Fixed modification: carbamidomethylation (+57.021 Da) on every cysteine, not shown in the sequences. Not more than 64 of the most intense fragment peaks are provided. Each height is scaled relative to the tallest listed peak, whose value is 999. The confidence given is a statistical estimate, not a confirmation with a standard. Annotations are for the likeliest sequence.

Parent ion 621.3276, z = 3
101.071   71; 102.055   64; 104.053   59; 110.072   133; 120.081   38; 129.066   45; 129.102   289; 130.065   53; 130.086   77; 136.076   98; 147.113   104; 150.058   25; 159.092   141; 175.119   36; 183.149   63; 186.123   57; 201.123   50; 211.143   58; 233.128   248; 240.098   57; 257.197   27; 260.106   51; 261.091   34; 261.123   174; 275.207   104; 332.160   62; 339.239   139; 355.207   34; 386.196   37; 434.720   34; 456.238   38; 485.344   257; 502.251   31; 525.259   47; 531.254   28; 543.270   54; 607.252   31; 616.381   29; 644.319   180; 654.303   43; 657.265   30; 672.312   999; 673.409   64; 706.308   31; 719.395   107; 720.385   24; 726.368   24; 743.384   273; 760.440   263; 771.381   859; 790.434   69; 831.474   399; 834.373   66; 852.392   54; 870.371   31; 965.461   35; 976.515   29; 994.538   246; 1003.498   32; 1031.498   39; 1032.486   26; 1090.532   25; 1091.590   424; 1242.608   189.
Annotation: 147.113 y1+ +K | 275.207 y2+ +K | 485.344 y4+ +PI | 616.381 y5+ +M | 673.409 y6+ +G | 760.440 y7+ +S | 831.474 y8+ +A | 994.538 y9+ +Y | 1091.590 y10+ +P | 456.238 b4+ | 543.270 b5+ +S | 672.312 b6+ +E | 771.381 b7+ +V | 386.196 b7++ | 434.720 b8++ +P | 1031.498 b9+ +Y | 129.102 y1-H2O+ | 130.086 y1-NH3+ | 257.197 y2-H2O+ | 525.259 b5-H2O+ | 654.303 b6-H2O+ | 644.319 a6+ | 743.384 a7+ | 1003.498 a9+ | 183.149 int(PI-CO) | 211.143 int(PI) | 233.128 int(PY-CO) | 261.123 int(PY) | 332.160 int(PYA) | 339.239 int(PIK) | 607.252 int(PYASGM) | 102.055 imm. E | 104.053 imm. M | 136.076 imm. Y
Peptide: RPMASEVPYASGMPIKK - 99%
Formula: C82H136N22O23S2
Calculated mass: 1860.9590 Da
Precursor error: +1.1 ppm
Explained intensity: 78%
Bonds covered: 12 of 16
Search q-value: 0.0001
Precursor neutral mass: 1860.961 Da

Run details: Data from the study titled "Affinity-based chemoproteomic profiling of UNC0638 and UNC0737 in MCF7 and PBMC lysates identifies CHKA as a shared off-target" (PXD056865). The sample was taken from Homo sapiens. The sample: strain: MCF7; material: whole cell lysate; extract: affinity pull-down on immobilised UNC0965 (biotinylated UNC0638). Peptides were produced with trypsin as the protease. Instrument: Q Exactive. Fragments with a clear isotope pattern were recalculated as singly charged ions.